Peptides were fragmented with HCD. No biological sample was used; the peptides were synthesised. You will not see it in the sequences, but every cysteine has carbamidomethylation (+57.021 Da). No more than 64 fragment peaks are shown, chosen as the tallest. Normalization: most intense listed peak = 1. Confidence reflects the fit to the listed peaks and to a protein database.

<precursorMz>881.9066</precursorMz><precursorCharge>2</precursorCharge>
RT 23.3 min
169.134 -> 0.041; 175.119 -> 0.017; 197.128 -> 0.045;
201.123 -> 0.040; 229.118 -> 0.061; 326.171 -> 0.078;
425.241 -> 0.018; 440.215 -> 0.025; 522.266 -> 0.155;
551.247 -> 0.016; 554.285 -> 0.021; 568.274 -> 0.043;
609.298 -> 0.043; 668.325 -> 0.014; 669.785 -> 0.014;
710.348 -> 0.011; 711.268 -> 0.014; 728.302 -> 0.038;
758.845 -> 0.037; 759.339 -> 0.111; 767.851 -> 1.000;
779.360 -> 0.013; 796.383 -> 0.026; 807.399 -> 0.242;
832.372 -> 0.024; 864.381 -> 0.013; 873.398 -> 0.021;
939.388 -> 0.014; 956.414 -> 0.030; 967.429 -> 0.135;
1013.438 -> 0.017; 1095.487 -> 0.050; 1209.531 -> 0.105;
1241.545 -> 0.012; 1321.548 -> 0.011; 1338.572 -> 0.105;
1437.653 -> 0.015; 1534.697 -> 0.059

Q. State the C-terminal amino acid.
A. The residue is arginine (R).

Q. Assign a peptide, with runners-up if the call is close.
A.
  VEPVENQCPTSPSYR 99%

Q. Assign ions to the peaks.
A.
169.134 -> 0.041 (int(PV-CO)); 175.119 -> 0.017 (y_1); 197.128 -> 0.045 (int(PV));
201.123 -> 0.040 (a_2); 229.118 -> 0.061 (b_2); 326.171 -> 0.078 (b_3);
425.241 -> 0.018 (b_4); 440.215 -> 0.025 (int(PVEN)); 522.266 -> 0.155 (y_4);
551.247 -> 0.016 (none); 554.285 -> 0.021 (b_5); 568.274 -> 0.043 (int(PVENQ));
609.298 -> 0.043 (y_5); 668.325 -> 0.014 (b_6); 669.785 -> 0.014 (y_11^2);
710.348 -> 0.011 (y_6); 711.268 -> 0.014 (none); 728.302 -> 0.038 (int(PVENQC));
758.845 -> 0.037 (y_13-H2O^2); 759.339 -> 0.111 (y_13-NH3^2); 767.851 -> 1.000 (y_13^2);
779.360 -> 0.013 (b_7-NH3); 796.383 -> 0.026 (b_7); 807.399 -> 0.242 (y_7);
832.372 -> 0.024 (y_14^2); 864.381 -> 0.013 (none); 873.398 -> 0.021 (precursor-NH3^2);
939.388 -> 0.014 (b_8-NH3); 956.414 -> 0.030 (b_8); 967.429 -> 0.135 (y_8);
1013.438 -> 0.017 (none); 1095.487 -> 0.050 (y_9); 1209.531 -> 0.105 (y_10);
1241.545 -> 0.012 (b_11); 1321.548 -> 0.011 (none); 1338.572 -> 0.105 (y_11);
1437.653 -> 0.015 (y_12); 1534.697 -> 0.059 (y_13)

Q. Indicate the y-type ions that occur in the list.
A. y1, y4, y5, y6, y7, y8, y9, y10, y11, y12, y13 and y14.

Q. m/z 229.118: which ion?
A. The peak at m/z 229.118 comes from b_2, that is, the first 2 residues (VE), charge 1+.